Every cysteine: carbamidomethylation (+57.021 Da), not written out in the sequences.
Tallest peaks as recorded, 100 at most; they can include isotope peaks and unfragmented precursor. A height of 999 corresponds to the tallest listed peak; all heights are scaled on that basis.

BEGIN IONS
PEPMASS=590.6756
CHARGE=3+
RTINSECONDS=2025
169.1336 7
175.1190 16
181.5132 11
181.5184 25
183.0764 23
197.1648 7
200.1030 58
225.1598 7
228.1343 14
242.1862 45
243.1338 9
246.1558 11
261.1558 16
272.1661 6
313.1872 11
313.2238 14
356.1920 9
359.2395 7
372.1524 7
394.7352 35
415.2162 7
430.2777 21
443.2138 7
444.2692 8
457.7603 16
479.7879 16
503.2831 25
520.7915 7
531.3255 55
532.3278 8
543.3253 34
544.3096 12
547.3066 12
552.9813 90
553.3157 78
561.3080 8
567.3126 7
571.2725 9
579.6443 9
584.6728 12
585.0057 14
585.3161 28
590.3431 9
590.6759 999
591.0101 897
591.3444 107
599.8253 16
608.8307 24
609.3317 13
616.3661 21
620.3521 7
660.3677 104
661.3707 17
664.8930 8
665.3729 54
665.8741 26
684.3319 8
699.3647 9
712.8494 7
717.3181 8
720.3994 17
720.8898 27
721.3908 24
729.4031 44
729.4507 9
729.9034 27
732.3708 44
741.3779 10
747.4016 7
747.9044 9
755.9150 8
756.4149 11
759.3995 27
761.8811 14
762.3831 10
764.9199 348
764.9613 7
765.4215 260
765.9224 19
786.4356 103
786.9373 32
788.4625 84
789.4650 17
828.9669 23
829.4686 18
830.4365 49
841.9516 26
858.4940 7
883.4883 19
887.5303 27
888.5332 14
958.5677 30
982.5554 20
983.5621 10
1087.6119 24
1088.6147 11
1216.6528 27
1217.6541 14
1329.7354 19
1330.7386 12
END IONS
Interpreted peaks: 175.1190 -> y1 | 246.1558 -> y2 | 359.2395 -> y3 | 430.2777 -> y4 | 531.3255 -> y5 | 660.3677 -> y6 | 788.4625 -> y7 | 394.7352 -> y7 2+ | 887.5303 -> y8 | 444.2692 -> y8 2+ | 958.5677 -> y9 | 479.7879 -> y9 2+ | 1087.6119 -> y10 | 544.3096 -> y10 2+ | 1216.6528 -> y11 | 608.8307 -> y11 2+ | 1329.7354 -> y12 | 665.3729 -> y12 2+ | 729.4031 -> y13 2+ | 764.9199 -> y14 2+ | 828.9669 -> y15 2+ | 552.9813 -> y15 3+ | 242.1862 -> b2 | 313.2238 -> b3 | 883.4883 -> b8 | 982.5554 -> b9 | 620.3521 -> b11 2+ | 599.8253 -> y11-H2O 2+ | 720.3994 -> y13-H2O 2+ | 720.8898 -> y13-NH3 2+ | 755.9150 -> y14-H2O 2+ | 225.1598 -> b2-NH3 | 584.6728 -> p-H2O 3+ | 585.0057 -> p-NH3 3+ | 590.6759 -> p 3+ | 200.1030 -> internal AQ | 243.1338 -> internal LE | 313.1872 -> internal AQL | 415.2162 -> internal ETAL | 443.2138 -> internal LEEA | 532.3278 -> y5 M+1 | 553.3157 -> y15 3+ M+1 | 591.0101 -> p 3+ M+1 | 591.3444 -> p 3+ M+2 | 609.3317 -> y11 2+ M+1 | 661.3707 -> y6 M+1 | 665.8741 -> y12 2+ M+1 | 721.3908 -> y13-NH3 2+ M+1 | 729.9034 -> y13 2+ M+1 | 756.4149 -> y14-H2O 2+ M+1 | 765.4215 -> y14 2+ M+1 | 765.9224 -> y14 2+ M+2 | 789.4650 -> y7 M+1 | 829.4686 -> y15 2+ M+1 | 888.5332 -> y8 M+1 | 983.5621 -> b9 M+1 | 1088.6147 -> y10 M+1 | 1217.6541 -> y11 M+1 | 1330.7386 -> y12 M+1
Proposed sequence: LKAQLEEAVKETALAR, 99%
Mods: none
Formula: C77H136N22O25
Monoisotopic mass: 1769.0047 Da
Precursor mass error: +0.2 ppm
Matched intensity: 85%
Bonds covered: 15 of 15
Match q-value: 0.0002
Protein's organism: Chlamydomonas reinhardtii
Stretches of unproven order: none

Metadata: Origin (species): Chlamydomonas reinhardtii. Experimental condition: strain: CC-4422 (dhc1b-3, mt+); genotype: dhc1b-3 temperature-sensitive dynein-2 heavy chain mutant; material: cilia; treatment: 34 °C for 10 hours, in situ DSSO cross-linking; medium: Tris-acetate-phosphate (TAP); extract: DSSO cross-linked peptides, size exclusion chromatography fraction; fraction: SEC C4. Enzymatic digestion was performed using trypsin. The instrument used was Orbitrap Eclipse.